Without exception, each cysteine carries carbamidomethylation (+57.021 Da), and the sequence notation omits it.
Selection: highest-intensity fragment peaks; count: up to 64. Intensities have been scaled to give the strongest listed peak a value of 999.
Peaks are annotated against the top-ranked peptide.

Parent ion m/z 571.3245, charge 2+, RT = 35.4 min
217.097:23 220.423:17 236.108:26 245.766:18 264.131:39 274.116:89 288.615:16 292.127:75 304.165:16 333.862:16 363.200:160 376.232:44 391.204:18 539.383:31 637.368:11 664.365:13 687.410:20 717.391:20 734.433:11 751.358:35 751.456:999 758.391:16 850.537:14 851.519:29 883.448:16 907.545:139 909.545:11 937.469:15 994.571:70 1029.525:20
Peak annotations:
217.097 b2-H2O
264.131 a3
274.116 b3-H2O
292.127 b3
376.232 y6 2+
734.433 y6-NH3
751.456 y6
850.537 y7
907.545 y8
994.571 y9
Call: FSGVLRAHVR
How sure: 45%
Could also be: none in contention
Measured neutral mass: 1140.634 Da

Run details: Organism: Homo sapiens. Experimental condition: strain: NCI-H295R; treatment: control IgG pull-down; extract: immunoprecipitation. Protease for the digest: trypsin. Note that the instrument was Bruker Daltonics timsTOF series.